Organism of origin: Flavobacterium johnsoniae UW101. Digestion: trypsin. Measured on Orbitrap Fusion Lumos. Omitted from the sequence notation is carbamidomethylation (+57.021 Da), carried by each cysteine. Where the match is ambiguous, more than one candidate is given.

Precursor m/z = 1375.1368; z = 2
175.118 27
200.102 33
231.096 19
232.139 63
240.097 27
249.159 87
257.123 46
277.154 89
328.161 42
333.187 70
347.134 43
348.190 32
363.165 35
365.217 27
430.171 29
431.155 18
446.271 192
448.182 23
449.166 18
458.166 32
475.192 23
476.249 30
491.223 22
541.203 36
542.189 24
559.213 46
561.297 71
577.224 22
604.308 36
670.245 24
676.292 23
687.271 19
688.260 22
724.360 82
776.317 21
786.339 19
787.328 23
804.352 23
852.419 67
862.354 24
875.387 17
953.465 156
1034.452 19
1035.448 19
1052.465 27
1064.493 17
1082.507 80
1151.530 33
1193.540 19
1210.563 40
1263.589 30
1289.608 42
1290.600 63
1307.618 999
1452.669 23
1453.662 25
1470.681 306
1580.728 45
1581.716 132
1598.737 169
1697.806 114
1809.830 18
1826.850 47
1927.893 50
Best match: LYAQQW[+31.9898]TEVQYPQETQYDLTGR
Certainty: 0.90
Could also be: none found
Modified residues: dioxidation on W6
Bonds covered: 20 of 21
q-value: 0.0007
Protein match: RagB/SusD domain protein (Fjoh_0404, A5FMX2)
Neutral mass: 2748.259 Da
Assignments:
175.118,y1
200.102,internal AQ
231.096,internal TE
232.139,y2
249.159,a2
257.123,internal QQ
277.154,b2
328.161,internal AQQ
333.187,y3
347.134,internal QW[+31.9898]
348.190,b3
363.165,internal YAQ
430.171,internal QW[+31.9898]T-H2O
431.155,internal W[+31.9898]TE-H2O
446.271,y4
448.182,internal QW[+31.9898]T
449.166,internal W[+31.9898]TE
475.192,internal QQW[+31.9898]
476.249,b4
491.223,internal YAQQ
561.297,y5
577.224,internal QW[+31.9898]TE
604.308,b5
724.360,y6
852.419,y7
953.465,y8
1034.452,b8-H2O
1035.448,b8-H2O M+1
1052.465,b8
1064.493,y9-H2O
1082.507,y9
1151.530,b9
1193.540,y10-NH3
1210.563,y10
1289.608,y11-H2O
1290.600,y11-NH3
1307.618,y11
1452.669,y12-H2O
1453.662,y12-NH3
1470.681,y12
1580.728,y13-H2O
1581.716,y13-NH3
1598.737,y13
1697.806,y14
1809.830,y15-NH3
1826.850,y15
1927.893,y16